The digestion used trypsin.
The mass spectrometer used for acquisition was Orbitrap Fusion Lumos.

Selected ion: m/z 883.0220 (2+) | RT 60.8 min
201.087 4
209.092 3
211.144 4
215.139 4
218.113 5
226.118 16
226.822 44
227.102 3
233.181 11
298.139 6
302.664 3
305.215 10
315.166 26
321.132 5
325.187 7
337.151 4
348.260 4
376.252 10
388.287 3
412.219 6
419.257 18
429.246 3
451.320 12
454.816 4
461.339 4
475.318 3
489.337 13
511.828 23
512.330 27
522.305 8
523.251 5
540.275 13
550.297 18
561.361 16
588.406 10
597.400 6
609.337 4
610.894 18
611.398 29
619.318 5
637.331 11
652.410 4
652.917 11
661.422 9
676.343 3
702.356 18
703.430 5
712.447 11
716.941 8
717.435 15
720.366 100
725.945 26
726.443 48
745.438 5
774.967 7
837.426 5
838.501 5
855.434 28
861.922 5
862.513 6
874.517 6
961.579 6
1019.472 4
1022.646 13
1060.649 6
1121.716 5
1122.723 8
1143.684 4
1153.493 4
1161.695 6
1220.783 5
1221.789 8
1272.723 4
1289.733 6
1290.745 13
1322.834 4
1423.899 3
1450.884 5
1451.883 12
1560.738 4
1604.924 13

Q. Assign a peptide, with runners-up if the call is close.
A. [TMTpro]-GIK[TMTpro]DVVTQ[Deamidated]PQA [0.98]

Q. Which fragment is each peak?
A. [(725.95, "b8^2+"), (315.17, "y3"), (610.89, "b6^2+"), (561.36, "b5^2+"), (717.44, "b8-NH3^2+"), (1022.65, "b4"), (652.92, "b7-NH3^2+"), (305.22, "cleaved tag"), (661.42, "b7^2+"), (716.94, "b8-H2O^2+"), (874.52, "precursor-NH3^2+"), (298.14, "y3-NH3"), (218.11, "y2"), (1450.88, "b8"), (1220.78, "b6"), (1121.72, "b5"), (838.50, "b10^2+"), (1272.72, "y9-H2O"), (201.09, "y2-NH3"), (652.41, "b7-H2O^2+"), (475.32, "b2")]

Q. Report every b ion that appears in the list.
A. b2, b4, b5, b6, b7, b8 and b10.